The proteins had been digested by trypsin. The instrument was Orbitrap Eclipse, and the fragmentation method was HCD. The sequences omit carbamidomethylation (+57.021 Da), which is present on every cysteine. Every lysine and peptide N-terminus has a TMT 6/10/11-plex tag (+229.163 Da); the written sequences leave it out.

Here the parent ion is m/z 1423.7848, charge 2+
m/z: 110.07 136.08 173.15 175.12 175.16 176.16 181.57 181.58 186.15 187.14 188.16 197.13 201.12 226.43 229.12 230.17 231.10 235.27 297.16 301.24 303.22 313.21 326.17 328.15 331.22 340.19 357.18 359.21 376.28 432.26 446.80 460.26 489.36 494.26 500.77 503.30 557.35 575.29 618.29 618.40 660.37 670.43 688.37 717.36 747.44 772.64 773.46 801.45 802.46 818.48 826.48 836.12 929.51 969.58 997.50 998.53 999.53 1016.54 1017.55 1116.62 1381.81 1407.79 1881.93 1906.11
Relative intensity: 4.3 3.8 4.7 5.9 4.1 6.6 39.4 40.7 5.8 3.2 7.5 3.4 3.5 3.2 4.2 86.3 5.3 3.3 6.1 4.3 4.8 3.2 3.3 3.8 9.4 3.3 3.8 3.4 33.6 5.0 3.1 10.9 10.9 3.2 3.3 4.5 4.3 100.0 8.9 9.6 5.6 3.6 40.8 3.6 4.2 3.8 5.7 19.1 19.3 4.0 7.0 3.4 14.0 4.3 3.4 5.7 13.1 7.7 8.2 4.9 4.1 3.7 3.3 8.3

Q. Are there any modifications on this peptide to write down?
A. Nope.

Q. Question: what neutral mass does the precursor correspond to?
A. A neutral mass of 2845.555 Da follows from (m/z − 1.00728) × 2.

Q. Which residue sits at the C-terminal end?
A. Lysine, i.e. K.

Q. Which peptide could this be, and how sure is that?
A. TEDLIQSVLTEVEAQTIEELK
Assignment confidence: 99%

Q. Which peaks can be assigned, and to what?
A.
575.29	b3
230.17	whole tag
688.37	b4
376.28	y1
802.46	b5 iso1
801.45	b5
929.51	b6
489.36	y2
460.26	b2
618.40	y3
331.22	b1
1017.55	b7 iso1
1016.54	b7
998.53	b7-H2O
773.46	a5
660.37	a4
231.10	internal-TE
432.26	a2
303.22	a1
747.44	y4
229.12	internal-DL
201.12	internal-DL-CO

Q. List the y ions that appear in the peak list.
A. y1, y2, y3 and y4.